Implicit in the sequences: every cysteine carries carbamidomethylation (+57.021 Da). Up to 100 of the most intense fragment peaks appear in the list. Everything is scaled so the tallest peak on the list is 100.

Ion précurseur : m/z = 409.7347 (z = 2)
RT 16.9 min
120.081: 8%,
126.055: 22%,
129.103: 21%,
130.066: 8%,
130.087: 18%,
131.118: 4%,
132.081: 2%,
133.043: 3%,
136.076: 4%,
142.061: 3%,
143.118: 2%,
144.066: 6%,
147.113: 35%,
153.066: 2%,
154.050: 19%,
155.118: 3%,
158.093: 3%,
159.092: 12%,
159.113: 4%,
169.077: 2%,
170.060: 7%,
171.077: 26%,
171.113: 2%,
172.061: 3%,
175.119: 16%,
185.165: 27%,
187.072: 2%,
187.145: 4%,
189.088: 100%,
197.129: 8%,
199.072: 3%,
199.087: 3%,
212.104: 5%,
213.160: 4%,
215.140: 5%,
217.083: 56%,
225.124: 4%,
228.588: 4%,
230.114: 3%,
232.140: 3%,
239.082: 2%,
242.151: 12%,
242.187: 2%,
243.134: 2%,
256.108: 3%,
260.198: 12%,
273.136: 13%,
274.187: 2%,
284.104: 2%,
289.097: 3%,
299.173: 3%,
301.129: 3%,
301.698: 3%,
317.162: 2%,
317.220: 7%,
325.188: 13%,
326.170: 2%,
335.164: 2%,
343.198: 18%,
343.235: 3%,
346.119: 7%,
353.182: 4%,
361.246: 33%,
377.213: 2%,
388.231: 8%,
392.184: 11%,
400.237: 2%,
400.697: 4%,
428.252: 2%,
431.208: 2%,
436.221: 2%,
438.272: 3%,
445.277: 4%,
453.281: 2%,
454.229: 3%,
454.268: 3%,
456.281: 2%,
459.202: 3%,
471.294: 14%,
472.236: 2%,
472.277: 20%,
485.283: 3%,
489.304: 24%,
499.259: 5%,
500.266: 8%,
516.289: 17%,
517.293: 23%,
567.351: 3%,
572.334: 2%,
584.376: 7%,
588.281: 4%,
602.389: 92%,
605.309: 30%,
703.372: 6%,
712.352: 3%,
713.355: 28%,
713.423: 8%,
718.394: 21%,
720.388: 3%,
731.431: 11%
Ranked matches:
* SEIQTLK (very strong, 99%)
Mods: none
Precursor error: +0.4 ppm
Explained intensity: 54%
Cleavages seen: 6 of 6
Protein match: E3 ubiquitin/ISG15 ligase TRIM25 (TRIM25, Q14258)
Neutral mass: 817.455 Da
Assignments:
mz,ion
147.113,y1
260.198,y2
361.246,y3
489.304,y4
602.389,y5
301.698,y5++
731.431,y6
217.083,b2
129.103,y1-H2O
130.087,y1-NH3
242.187,y2-H2O
343.235,y3-H2O
471.294,y4-H2O
472.277,y4-NH3
584.376,y5-H2O
713.423,y6-H2O
199.072,b2-H2O
189.088,a2
187.145,TL-CO internal
197.129,TL-H2O internal
212.104,QT-H2O internal
215.140,TL internal
225.124,EI-H2O internal
230.114,QT internal
242.151,IQ internal
243.134,EI internal
325.188,IQT-H2O internal
343.198,IQT internal
456.281,IQTL internal

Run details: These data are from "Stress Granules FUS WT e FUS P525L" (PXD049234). Sample species: Homo sapiens. Experimental condition: material: stress granule immunoprecipitate; genotype: FUS wild type; treatment: anti-GFP pull-down (GFP-G3BP1); stress: sodium arsenite 0.5 mM. Proteolysis: trypsin. Precursors were fragmented using HCD; instrument: Orbitrap Exploris 480.